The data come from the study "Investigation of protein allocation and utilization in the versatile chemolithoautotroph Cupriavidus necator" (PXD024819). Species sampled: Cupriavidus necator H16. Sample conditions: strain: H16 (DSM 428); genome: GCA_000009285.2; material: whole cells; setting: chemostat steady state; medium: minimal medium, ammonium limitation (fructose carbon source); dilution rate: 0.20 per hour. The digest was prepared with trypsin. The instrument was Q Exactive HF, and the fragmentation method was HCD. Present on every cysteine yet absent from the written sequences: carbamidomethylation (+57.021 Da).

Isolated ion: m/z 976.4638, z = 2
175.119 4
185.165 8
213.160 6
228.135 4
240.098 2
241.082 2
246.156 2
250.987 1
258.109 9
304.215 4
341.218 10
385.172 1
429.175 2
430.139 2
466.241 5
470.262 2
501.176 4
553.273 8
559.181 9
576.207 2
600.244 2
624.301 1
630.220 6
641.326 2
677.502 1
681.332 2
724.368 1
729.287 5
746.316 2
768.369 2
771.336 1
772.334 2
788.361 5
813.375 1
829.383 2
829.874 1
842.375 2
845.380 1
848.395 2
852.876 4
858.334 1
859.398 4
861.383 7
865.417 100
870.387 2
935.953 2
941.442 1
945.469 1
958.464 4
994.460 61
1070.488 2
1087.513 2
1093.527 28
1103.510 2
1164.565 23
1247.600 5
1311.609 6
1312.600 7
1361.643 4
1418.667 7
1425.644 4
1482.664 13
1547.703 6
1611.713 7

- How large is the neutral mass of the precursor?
  First m/z − 1.00728, then × 2: 1950.913 Da.

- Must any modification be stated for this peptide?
  Yes. Modification entry: oxidation on M7.

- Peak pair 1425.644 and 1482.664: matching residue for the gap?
  The step is 57.020; glycine (G) has residue mass 57.021 and matches it.

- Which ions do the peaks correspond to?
  175.119 = y_1 +R, 246.156 = y_2 +A, 466.241 = y_4 +GY, 553.273 = y_5 +S, 681.332 = y_6 +Q, 768.369 = y_7 +S, 865.417 = y_8 +P, 994.460 = y_9 +E, 1093.527 = y_10 +V, 1164.565 = y_11 +A, 1311.609 = y_12 +M[Oxidation], 1425.644 = y_13 +N, 1482.664 = y_14 +G, 1611.713 = y_15 +E, 870.387 = y_16^2 +Q, 213.160 = b_2 +IV, 341.218 = b_3 +Q, 470.262 = b_4 +E, 641.326 = b_6 +GN, 788.361 = b_7 +M[Oxidation], 859.398 = b_8 +A, 958.464 = b_9 +V, 1087.513 = b_10 +E, 848.395 = y_8-NH3, 1247.600 = y_12-CH4SO, 1361.643 = y_13-CH4SO, 1418.667 = y_14-CH4SO, 1547.703 = y_15-CH4SO, 861.383 = y_16-H2O^2, 624.301 = b_6-NH3, 771.336 = b_7-NH3, 842.375 = b_8-NH3, 941.442 = b_9-NH3, 1070.488 = b_10-NH3, 185.165 = a_2, 228.135 = internal VQ, 240.098 = internal QE-H2O, 258.109 = internal QE, 429.175 = internal QEGN

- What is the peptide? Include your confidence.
  IVQEGNM[Oxidation]AVEPSQSGYAR (very high, 99%)

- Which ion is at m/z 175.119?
  You are looking at y_1 at m/z 175.119, which corresponds to the last residue (R), charge 1+.

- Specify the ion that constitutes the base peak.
  m/z 865.417 represents y_8, namely the last 8 residues (PSQSGYAR), charge 1+.

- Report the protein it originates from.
  Type VI secretion system contractile sheath large subunit (tssC, Q0JYF9), residues 32 to 49.